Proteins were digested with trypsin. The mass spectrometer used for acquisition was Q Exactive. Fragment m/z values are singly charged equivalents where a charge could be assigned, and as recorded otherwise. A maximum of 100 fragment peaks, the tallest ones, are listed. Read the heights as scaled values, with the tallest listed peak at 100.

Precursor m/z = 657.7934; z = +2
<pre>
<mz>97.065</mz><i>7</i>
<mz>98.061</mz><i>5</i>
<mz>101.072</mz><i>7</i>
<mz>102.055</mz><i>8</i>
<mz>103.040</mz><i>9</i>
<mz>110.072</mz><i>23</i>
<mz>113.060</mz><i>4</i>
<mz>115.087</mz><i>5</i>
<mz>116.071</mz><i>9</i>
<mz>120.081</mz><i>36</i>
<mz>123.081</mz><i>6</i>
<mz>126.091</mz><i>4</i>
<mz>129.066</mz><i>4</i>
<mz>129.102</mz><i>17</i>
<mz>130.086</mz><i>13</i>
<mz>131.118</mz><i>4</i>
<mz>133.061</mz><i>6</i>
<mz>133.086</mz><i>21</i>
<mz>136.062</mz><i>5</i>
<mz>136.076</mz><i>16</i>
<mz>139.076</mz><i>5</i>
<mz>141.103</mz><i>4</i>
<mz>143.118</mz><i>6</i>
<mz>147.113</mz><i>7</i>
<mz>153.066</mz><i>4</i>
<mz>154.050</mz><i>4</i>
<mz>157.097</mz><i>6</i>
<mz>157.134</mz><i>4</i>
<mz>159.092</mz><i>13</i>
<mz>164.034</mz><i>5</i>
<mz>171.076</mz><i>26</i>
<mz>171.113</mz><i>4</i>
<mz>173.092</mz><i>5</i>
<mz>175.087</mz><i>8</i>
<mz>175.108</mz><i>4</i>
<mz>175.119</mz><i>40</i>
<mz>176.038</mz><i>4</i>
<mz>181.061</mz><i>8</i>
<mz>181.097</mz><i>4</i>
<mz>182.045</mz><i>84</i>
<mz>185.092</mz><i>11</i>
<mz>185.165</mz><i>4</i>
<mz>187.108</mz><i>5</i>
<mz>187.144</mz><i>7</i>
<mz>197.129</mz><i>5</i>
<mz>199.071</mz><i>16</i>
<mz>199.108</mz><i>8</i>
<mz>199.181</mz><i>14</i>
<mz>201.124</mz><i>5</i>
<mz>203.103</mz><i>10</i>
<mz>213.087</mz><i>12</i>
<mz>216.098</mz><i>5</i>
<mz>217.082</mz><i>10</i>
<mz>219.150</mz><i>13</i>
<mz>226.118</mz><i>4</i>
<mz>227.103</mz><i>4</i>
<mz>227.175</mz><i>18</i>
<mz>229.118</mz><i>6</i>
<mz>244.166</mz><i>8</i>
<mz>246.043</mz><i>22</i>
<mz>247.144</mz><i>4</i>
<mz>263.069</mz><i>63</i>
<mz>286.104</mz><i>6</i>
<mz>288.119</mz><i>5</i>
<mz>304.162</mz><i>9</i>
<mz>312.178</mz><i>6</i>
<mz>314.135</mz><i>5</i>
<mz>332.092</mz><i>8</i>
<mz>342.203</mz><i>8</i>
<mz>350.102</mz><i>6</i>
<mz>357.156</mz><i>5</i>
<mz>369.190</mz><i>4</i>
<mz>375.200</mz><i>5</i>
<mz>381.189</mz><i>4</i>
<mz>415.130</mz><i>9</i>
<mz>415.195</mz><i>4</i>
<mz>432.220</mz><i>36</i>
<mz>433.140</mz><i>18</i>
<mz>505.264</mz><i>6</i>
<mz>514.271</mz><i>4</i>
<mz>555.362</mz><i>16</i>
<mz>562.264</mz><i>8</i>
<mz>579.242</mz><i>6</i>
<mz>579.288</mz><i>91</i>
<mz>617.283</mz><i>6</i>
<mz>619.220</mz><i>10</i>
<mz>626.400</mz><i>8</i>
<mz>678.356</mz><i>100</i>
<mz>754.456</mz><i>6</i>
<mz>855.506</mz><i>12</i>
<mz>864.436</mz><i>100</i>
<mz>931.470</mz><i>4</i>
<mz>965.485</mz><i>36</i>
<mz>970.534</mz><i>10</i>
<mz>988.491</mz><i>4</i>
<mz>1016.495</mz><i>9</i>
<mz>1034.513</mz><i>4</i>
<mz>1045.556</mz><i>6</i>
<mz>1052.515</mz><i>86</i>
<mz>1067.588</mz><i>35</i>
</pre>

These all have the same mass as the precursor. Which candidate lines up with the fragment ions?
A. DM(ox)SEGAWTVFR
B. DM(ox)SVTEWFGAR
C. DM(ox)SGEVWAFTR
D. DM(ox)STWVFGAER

Answer: D
How many b and y ions match? 5 for A, 5 for B, 5 for C and 11 for D.

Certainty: 0.99
Peak labels:
175.119 y1
304.162 y2
375.200 y3
432.220 y4
579.288 y5
678.356 y6
864.436 y7
965.485 y8
1052.515 y9
263.069 b2
350.102 b3
415.195 y4-NH3
562.264 y5-NH3
1034.513 y9-H2O
199.071 b2-CH4SO
286.104 b3-CH4SO
332.092 b3-H2O
433.140 b4-H2O
619.220 b5-H2O
101.072 internal GA-CO
129.066 internal GA
219.150 internal VF-CO
247.144 internal VF
102.055 imm. E
120.081 imm. F
159.092 imm. W